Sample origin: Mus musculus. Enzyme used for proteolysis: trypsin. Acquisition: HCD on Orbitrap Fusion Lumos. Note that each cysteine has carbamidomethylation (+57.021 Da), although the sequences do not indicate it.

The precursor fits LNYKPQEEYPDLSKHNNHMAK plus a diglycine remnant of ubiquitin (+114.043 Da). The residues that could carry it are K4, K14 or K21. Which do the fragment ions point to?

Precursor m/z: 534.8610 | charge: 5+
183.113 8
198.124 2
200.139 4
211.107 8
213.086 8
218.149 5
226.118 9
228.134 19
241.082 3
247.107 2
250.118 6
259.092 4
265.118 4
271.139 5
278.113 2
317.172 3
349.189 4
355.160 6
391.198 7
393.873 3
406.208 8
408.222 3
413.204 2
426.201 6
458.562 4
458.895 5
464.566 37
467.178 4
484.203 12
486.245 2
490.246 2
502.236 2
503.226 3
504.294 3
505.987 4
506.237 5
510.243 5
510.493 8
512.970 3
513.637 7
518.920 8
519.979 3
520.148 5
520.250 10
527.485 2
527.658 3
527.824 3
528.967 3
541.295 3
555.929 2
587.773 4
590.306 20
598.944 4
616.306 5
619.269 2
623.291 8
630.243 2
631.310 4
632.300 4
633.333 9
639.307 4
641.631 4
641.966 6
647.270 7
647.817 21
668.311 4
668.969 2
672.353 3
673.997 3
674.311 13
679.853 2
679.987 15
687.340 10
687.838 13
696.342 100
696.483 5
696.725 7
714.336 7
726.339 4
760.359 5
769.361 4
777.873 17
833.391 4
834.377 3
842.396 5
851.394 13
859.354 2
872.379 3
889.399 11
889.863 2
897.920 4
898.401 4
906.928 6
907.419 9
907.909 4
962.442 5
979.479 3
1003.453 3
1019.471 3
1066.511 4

K4 carries the modification: LNYK(gg)PQEEYPDLSKHNNHMAK. The ions y12³⁺ at 464.566, y11²⁺ at 647.817 and y12²⁺ at 696.342 fit K4 and not K14. ion(s): y12³⁺ at 464.566, y11²⁺ at 647.817 and y12²⁺ at 696.342 | fits: K4 | does not fit: K21.

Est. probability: 99%
Annotated peaks: 198.124 -> internal PQ-CO; 200.139 -> a2; 211.107 -> b2-NH3; 213.086 -> internal PD; 218.149 -> y2; 226.118 -> internal PQ; 228.134 -> b2; 241.082 -> internal EE-H2O; 250.118 -> internal NY-CO; 259.092 -> internal EE; 278.113 -> internal NY; 317.172 -> b4²⁺; 349.189 -> y3; 355.160 -> internal PQE; 391.198 -> b3; 393.873 -> y10³⁺; 406.208 -> internal YK(gg); 413.204 -> internal PDLS; 426.201 -> y7²⁺; 464.566 -> y12³⁺; 484.203 -> internal PQEE; 486.245 -> y4; 490.246 -> y8²⁺; 518.920 -> y13³⁺; 520.250 -> internal NYK(gg); 541.295 -> internal PDLSK; 590.306 -> y10²⁺; 616.306 -> b4-NH3; 633.333 -> b4; 639.307 -> y11-NH3²⁺; 647.270 -> internal PQEEY; 647.817 -> y11²⁺; 679.987 -> y17³⁺; 687.340 -> y12-H2O²⁺; 687.838 -> y12-NH3²⁺; 696.342 -> y12²⁺; 714.336 -> y6; 769.361 -> y13-NH3²⁺; 777.873 -> y13²⁺; 833.391 -> y14-H2O²⁺; 834.377 -> y7-NH3; 842.396 -> y14²⁺; 851.394 -> y7; 897.920 -> y15-H2O²⁺; 898.401 -> y15-NH3²⁺; 906.928 -> y15²⁺; 962.442 -> y16-NH3²⁺; 979.479 -> y8; 1019.471 -> y17²⁺; 1066.511 -> y9